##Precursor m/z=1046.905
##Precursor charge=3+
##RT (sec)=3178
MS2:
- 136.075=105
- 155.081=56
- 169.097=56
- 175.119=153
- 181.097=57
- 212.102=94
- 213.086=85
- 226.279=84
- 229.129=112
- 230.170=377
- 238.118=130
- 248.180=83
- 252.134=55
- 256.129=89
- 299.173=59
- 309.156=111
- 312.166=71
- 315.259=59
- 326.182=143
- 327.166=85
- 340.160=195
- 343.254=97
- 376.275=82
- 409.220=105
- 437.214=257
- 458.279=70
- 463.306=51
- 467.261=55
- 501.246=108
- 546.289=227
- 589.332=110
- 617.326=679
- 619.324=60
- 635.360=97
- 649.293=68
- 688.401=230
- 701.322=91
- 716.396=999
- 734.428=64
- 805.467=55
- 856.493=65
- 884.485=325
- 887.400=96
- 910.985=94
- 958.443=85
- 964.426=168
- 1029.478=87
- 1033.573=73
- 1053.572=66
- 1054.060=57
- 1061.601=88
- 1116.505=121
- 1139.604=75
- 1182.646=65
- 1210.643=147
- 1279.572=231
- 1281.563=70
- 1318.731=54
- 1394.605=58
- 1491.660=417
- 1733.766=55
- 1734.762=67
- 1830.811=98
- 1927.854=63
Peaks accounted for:
- y1 +K(+229.16), 376.275
- y2 +S, 463.306
- y8, 1061.601
- y11 +LGS, 1318.731
- y16++, 1053.572
- b1 +(+229.16)-L, 343.254
- b3 +YE, 635.360
- b4 +V, 734.428
- b5 +A, 805.467
- b7 +ID, 1033.573
- b12++, 910.985
- a1, 315.259
- Y immonium, 136.075
- cleaved tag, 230.170
Peptide: (+229.16)-LYEVAIDGK(+229.16)EEDLGSPTGELTSK(+229.16), high
Formula: C130[13C]12H231N28[15N]3O47; Explained intensity: 16%; Bonds covered: 9 of 22; From protein: Nonsense-mediated mRNA decay factor SMG8 (SMG8, Q8ND04); Protein positions: 455-477; Organism: Homo sapiens; Neutral mass: 3137.693 Da

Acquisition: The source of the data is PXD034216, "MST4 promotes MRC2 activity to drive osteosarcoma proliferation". The biological source of the sample is Homo sapiens. Sample conditions: strain: SaOS-2; material: osteosarcoma cells; tmt mix: MST4 overexpression and empty vector control, three replicates each. Peptides were produced with trypsin as the protease. Peptides were fragmented with HCD and the spectra were recorded on Orbitrap Fusion.